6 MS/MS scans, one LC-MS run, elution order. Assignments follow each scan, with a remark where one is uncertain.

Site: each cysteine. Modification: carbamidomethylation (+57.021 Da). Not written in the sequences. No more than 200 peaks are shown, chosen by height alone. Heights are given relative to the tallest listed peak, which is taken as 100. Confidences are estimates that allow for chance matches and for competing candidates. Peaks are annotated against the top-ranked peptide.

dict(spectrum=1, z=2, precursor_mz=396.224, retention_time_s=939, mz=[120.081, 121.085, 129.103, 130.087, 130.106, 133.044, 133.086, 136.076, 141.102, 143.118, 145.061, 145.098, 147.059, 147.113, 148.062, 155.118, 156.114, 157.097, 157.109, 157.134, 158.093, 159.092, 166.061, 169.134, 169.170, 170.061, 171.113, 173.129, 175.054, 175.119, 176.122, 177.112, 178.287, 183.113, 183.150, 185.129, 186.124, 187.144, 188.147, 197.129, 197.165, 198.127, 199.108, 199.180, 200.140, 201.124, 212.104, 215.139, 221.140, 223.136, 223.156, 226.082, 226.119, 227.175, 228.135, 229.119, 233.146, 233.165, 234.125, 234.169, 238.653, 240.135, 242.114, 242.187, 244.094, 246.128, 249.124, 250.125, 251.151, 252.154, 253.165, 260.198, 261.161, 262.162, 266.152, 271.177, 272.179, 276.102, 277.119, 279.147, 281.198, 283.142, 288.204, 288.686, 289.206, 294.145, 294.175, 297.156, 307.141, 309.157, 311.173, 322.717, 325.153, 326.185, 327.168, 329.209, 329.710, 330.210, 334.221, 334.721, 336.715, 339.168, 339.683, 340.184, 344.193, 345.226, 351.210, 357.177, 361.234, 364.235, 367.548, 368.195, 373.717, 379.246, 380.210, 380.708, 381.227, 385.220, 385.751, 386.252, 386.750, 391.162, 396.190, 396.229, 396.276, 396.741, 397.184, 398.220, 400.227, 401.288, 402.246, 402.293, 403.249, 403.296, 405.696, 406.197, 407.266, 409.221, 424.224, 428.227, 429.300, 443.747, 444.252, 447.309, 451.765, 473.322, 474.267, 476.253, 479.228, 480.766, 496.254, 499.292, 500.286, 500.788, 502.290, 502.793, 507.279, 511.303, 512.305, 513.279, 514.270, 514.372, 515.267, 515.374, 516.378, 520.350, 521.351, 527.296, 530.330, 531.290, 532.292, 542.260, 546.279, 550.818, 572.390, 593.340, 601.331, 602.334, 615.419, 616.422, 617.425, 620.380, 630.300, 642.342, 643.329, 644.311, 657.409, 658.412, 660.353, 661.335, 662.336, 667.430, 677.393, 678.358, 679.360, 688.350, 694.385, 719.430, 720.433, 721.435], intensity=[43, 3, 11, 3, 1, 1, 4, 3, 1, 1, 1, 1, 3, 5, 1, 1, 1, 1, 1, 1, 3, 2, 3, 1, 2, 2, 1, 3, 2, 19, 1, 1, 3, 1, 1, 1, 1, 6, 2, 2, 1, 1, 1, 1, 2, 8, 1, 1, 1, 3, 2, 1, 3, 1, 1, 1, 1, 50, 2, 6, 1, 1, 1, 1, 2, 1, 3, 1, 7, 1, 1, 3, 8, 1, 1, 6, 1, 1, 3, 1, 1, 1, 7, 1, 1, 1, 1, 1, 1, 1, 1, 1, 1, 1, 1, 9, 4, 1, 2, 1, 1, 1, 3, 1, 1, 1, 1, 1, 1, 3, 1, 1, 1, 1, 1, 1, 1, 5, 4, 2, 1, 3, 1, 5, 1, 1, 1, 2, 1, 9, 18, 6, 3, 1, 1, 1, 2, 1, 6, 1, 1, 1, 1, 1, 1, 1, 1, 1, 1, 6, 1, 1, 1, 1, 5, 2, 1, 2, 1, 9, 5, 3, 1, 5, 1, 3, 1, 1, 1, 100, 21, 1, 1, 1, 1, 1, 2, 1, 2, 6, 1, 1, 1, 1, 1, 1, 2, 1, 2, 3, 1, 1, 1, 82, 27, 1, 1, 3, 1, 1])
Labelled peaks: 175.119 is y1; 345.226 is y3; 474.267 is y4; 531.290 is y5; 266.152 is y5²⁺; 678.358 is y6; 339.683 is y6²⁺; 261.161 is b2; 157.109 is y1-H2O; 158.093 is y1-NH3; 513.279 is y5-H2O; 660.353 is y6-H2O; 661.335 is y6-NH3; 233.165 is a2; 143.118 is VA-CO internal; 171.113 is VA internal; 201.124 is EV-CO internal; 229.119 is EV internal; 357.177 is GEVA internal; 120.081 is immonium F; 121.085 is immonium F M+1; 176.122 is y1 M+1; 234.169 is a2 M+1; 262.162 is b2 M+1; 340.184 is y6²⁺ M+1; 532.292 is y5 M+1; 662.336 is y6-NH3 M+1; 679.360 is y6 M+1
Best hit: IFGEVAR
ID confidence: more likely than not
Observed mass: 790.433 Da

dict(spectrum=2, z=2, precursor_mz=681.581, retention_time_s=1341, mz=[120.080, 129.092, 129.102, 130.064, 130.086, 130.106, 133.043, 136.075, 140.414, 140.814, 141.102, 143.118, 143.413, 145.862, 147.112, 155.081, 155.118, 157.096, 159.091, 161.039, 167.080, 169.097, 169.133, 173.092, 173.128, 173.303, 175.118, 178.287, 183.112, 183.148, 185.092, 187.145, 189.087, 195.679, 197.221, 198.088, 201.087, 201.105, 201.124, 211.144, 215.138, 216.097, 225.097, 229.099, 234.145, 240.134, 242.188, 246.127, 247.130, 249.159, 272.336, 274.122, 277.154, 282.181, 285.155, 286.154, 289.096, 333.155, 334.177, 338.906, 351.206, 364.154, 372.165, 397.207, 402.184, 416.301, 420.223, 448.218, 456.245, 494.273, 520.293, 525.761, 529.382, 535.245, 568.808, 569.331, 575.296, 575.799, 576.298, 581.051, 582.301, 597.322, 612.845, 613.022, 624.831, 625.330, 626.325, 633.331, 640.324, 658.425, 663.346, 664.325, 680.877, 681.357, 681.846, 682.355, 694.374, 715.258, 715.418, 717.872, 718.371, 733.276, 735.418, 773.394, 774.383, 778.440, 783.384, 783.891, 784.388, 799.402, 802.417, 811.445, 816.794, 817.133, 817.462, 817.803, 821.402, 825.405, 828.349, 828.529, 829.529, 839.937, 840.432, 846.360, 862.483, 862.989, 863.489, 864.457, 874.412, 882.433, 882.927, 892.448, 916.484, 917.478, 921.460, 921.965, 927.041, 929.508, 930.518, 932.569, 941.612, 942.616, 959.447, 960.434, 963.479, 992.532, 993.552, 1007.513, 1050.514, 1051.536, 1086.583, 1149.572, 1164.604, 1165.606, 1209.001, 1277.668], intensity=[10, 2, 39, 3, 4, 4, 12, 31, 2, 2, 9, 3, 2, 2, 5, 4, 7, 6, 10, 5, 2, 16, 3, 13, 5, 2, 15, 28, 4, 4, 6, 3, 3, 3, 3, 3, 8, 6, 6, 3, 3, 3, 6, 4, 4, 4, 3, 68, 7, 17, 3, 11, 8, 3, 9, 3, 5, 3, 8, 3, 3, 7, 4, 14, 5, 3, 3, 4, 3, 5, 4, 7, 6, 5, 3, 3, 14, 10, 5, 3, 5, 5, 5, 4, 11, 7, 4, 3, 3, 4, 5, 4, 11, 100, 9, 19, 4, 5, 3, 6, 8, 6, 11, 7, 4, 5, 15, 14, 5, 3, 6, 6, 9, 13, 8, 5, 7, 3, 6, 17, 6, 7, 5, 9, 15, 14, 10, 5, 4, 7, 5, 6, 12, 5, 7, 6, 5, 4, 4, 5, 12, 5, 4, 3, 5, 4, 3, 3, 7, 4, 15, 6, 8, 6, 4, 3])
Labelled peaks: no assignments
Best hit: no peptide assigned
Observed mass: 1361.147 Da

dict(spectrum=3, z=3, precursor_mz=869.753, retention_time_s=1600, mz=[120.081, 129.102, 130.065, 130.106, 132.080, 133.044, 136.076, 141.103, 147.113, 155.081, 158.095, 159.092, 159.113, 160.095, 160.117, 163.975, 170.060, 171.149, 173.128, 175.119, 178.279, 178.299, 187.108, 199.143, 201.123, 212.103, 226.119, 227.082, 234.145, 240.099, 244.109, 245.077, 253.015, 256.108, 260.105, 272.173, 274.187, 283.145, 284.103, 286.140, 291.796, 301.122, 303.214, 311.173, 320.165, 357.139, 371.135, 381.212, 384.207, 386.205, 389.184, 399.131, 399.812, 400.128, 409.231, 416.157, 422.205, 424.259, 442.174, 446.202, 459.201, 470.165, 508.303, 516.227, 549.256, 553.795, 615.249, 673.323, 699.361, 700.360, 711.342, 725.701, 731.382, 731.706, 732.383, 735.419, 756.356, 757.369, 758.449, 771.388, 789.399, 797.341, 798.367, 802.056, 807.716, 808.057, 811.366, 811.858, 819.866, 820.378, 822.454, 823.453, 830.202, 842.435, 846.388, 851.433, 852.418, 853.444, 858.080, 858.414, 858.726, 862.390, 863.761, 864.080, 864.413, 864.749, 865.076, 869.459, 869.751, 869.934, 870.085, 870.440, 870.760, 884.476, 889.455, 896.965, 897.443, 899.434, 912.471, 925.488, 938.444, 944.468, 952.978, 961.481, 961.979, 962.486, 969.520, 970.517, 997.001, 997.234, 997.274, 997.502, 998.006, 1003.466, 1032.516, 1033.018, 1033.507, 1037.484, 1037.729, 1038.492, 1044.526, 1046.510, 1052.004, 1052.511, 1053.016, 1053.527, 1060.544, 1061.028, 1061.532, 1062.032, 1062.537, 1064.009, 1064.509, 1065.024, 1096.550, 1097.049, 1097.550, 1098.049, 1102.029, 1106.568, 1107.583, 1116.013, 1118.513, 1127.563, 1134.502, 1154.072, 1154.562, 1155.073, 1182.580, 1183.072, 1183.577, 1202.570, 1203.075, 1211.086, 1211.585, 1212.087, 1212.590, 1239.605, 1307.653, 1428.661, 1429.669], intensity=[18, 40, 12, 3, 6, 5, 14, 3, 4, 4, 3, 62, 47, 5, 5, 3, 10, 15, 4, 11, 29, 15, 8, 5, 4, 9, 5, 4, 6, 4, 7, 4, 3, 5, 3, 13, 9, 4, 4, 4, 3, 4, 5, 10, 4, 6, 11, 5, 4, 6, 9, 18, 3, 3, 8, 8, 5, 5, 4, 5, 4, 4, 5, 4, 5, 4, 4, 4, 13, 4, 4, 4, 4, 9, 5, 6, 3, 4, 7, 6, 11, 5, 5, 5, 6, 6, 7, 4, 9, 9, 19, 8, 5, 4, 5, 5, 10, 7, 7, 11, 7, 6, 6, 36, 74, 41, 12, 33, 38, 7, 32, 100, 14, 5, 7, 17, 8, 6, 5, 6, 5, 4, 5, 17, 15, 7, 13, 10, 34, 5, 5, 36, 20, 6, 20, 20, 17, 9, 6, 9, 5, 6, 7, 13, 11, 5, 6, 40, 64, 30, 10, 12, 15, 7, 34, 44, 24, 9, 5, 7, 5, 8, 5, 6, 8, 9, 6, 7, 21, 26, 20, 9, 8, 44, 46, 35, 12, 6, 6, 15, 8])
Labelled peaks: no assignments
Best hit: unknown
Observed mass: 2606.237 Da

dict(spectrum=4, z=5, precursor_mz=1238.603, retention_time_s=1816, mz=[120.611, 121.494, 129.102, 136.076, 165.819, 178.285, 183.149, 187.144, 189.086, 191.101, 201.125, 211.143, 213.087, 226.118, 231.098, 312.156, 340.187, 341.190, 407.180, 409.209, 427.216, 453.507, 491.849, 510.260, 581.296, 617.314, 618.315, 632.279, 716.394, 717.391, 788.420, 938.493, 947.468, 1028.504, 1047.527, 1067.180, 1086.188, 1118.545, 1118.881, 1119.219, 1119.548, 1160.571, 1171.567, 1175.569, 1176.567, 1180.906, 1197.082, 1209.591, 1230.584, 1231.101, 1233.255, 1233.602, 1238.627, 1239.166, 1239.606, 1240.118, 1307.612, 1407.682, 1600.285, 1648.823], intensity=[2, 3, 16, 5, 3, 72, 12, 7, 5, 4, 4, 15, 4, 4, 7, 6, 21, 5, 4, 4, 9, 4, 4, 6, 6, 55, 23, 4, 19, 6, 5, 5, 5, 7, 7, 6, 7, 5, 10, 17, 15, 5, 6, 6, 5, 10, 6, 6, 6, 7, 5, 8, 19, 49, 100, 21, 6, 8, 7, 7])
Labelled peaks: no assignments
Best hit: no peptide assigned
Observed mass: 6187.979 Da

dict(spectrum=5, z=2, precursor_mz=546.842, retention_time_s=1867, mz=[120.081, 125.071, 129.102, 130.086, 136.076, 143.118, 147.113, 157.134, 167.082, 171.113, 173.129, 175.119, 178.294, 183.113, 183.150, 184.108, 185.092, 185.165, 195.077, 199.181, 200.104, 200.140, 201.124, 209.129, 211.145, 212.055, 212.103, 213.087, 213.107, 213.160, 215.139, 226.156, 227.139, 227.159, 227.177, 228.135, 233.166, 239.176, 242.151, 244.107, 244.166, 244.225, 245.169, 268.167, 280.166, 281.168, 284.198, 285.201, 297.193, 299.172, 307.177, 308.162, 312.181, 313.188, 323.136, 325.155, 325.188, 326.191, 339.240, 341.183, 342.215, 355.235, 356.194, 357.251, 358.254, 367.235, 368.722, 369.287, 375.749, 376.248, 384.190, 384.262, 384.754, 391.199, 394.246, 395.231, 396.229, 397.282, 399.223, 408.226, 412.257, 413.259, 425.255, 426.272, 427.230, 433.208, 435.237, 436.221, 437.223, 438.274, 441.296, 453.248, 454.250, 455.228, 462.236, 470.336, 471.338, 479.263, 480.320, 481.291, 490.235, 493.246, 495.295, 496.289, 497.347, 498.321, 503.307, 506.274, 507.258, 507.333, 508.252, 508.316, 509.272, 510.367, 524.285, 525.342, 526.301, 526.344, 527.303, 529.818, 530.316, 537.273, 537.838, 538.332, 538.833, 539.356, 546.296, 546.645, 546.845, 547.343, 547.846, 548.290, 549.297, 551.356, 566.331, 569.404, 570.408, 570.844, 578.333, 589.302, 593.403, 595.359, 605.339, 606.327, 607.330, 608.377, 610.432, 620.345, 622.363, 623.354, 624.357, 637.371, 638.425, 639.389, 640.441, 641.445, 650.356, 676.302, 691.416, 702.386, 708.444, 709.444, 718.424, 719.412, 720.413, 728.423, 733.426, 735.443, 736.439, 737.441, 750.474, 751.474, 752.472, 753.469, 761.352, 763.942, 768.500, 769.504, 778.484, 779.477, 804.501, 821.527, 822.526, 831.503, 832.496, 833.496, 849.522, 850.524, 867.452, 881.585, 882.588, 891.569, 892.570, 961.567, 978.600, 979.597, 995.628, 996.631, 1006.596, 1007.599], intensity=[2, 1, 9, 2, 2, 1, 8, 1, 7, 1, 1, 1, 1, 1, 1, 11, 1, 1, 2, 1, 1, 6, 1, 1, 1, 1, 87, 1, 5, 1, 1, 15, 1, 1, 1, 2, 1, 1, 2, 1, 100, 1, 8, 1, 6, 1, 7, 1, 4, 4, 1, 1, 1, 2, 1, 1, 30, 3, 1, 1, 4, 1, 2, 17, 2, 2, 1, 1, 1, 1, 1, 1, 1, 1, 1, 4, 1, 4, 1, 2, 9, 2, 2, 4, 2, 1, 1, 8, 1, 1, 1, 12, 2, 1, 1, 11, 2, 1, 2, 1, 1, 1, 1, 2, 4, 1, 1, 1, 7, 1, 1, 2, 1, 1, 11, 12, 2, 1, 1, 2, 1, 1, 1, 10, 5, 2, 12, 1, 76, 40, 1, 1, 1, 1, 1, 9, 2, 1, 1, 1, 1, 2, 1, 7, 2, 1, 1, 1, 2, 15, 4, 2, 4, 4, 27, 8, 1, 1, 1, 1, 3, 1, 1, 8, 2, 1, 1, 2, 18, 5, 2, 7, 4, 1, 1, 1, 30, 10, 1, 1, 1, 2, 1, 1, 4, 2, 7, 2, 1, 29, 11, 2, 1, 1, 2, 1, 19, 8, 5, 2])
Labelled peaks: no assignments
Best hit: unassigned
Observed mass: 1091.669 Da

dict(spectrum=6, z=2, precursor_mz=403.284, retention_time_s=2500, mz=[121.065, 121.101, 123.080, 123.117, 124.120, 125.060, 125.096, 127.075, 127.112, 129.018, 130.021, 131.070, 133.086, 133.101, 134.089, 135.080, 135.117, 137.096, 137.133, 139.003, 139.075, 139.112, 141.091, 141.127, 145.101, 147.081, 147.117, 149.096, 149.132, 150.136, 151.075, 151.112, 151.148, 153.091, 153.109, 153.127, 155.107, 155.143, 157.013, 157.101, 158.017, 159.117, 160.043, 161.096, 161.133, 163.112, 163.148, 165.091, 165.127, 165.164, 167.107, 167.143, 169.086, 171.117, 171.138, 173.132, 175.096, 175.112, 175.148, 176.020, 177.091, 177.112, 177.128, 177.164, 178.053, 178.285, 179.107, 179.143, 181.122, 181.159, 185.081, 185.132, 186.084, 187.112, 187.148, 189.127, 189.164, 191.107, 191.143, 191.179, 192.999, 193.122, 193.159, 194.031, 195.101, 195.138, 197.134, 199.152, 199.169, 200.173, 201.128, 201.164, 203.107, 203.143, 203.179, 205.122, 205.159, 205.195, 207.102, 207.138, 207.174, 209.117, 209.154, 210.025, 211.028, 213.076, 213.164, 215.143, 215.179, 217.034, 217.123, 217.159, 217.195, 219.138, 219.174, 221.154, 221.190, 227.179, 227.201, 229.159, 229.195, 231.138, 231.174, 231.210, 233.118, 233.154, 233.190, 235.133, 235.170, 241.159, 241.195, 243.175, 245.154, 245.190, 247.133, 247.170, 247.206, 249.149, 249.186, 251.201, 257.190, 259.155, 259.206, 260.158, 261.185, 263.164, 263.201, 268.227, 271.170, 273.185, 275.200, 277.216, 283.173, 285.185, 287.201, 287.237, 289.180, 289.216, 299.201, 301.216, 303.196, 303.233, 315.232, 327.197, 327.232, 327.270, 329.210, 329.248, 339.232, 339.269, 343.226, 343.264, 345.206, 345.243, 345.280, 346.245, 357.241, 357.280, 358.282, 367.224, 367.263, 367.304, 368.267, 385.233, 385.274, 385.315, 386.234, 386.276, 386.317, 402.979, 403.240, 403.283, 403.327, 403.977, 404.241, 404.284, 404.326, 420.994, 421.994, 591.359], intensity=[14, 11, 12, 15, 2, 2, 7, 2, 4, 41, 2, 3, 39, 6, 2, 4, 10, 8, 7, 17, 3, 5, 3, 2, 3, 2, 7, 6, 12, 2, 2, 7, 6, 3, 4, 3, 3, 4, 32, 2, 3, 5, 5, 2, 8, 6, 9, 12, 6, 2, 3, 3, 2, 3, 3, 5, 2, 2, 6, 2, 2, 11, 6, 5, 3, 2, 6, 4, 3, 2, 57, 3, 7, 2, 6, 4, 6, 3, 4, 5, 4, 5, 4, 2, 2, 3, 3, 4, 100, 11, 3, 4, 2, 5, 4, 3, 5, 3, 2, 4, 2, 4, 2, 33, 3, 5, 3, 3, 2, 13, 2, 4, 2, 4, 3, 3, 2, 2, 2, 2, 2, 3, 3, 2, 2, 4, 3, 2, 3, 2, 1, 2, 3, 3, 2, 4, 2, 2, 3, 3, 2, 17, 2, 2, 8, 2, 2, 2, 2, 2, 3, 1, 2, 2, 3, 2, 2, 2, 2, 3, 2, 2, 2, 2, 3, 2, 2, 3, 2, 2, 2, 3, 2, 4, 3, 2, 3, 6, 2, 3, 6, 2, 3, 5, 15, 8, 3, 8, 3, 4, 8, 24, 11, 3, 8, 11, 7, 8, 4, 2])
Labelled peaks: no assignments
Best hit: none found
Observed mass: 804.553 Da

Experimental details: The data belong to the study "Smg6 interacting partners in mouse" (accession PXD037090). The sample was obtained from Mus musculus. Adult mouse testis lysate in nondenaturing buffer; IP with anti-SMG6, anti-SMG7 or rabbit IgG on Dynabeads Protein G; washed; nanoLC (C18, 30 min gradient) Orbitrap MS with HCD data-dependent acquisition. Protease for the digest: trypsin. MS instrument: LTQ Orbitrap Elite | fragmentation: HCD.